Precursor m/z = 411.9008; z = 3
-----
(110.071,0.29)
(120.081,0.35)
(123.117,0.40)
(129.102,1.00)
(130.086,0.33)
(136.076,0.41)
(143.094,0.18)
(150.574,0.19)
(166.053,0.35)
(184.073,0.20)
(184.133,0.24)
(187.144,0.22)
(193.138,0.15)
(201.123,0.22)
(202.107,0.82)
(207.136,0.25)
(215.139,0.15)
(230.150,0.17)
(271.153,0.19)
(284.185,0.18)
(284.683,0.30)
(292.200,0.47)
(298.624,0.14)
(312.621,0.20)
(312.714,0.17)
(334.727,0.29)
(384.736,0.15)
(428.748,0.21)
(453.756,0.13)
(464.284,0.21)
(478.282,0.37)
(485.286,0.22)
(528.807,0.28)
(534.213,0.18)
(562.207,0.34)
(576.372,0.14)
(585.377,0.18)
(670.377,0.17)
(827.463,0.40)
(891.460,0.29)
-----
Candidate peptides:
1. LTKEDLRVLM[Oxidation] (prob. 0.90)
PTMs: oxidation on M10
Formula: C53H96N14O17S
Monoisotopic mass: 1232.6799 Da
Matched intensity: 18%
Backbone bonds with an ion: 5 of 9
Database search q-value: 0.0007
From protein: Protein S100-A10 (S100A10, P60903)
Precursor neutral mass: 1232.681 Da
Stretches of unproven order: L1-T2, E4-R7
Annotated peaks:
mz,ion
827.463,y7-CH4SO
478.282,b8++
166.053,y1
891.460,y7
187.144,a2
428.748,b7++
215.139,b2

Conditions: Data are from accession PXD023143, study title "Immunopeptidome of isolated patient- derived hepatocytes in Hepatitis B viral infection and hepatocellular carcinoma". The sample derives from Homo sapiens. The workflow contained no protease digestion step. Instrument = Orbitrap Fusion Lumos; fragmentation = HCD.